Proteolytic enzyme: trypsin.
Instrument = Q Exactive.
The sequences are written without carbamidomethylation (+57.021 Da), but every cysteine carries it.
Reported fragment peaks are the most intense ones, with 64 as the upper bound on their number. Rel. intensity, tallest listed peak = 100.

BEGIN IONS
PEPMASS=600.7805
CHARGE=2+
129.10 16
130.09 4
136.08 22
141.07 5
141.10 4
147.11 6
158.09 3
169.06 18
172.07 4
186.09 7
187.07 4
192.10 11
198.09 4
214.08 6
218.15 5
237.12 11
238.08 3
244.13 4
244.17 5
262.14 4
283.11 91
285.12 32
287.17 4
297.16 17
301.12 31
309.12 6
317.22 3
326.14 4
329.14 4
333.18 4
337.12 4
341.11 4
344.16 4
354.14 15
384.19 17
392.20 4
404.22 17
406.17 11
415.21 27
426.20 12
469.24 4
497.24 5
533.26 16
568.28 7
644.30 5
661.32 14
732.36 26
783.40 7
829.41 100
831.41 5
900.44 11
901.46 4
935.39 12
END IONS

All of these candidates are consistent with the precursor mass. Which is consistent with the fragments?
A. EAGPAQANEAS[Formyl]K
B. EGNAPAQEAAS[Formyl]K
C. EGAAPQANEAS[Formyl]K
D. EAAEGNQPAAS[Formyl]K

Candidate B, EGNAPAQEAAS[Formyl]K.

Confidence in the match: 0.90
Peak assignments: {"y(1)-H2O": 129.10, "y(1)-NH3": 130.09, "y(1)": 147.11, "internal NA-CO": 158.09, "b(2)-H2O": 169.06, "internal GN": 172.07, "internal NA": 186.09, "b(2)": 187.07, "y(2)-H2O": 244.13, "y(2)": 262.14, "b(3)-H2O": 283.11, "internal PAQ": 297.16, "b(3)": 301.12, "internal AQE": 329.14, "y(3)": 333.18, "b(4)-H2O": 354.14, "y(4)": 404.22, "y(8)++": 415.21, "internal PAQE": 426.20, "internal PAQEA": 497.24, "y(5)": 533.26, "internal PAQEAA": 568.28, "y(6)-NH3": 644.30, "y(6)": 661.32, "y(7)": 732.36, "y(8)": 829.41, "y(9)": 900.44}